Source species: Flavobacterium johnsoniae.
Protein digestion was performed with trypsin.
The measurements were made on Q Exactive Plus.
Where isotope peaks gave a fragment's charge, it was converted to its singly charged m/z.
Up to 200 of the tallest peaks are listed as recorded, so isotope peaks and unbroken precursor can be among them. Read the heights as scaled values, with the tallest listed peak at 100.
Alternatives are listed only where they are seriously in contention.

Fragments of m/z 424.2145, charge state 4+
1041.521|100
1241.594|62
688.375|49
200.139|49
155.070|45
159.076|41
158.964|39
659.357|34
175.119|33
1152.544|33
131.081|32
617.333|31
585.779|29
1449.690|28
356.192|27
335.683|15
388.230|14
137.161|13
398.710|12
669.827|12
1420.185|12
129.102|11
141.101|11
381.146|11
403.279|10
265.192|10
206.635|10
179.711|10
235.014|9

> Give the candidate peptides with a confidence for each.
NLQPAEGSTHNQNKR
Probability correct: 99%
Close rivals: n/a

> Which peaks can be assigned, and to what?
175.119 is y1, 659.357 is y5, 398.710 is y6^2, 1041.521 is y9, 585.779 is y10^2, 1241.594 is y11, 669.827 is y12^2, 356.192 is b3, 1152.544 is y10-H2O, 1449.690 is y13-NH3, 200.139 is a2

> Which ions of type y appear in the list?
y1, y5, y6, y9, y10, y11 and y12.

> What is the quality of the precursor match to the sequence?
Taking 424.2146 as the calculated m/z, the error equals -0.2 ppm.

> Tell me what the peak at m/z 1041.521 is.
The ion y9 gives the peak at m/z 1041.521; it corresponds to the last 9 residues (GSTHNQNKR), charge 1+.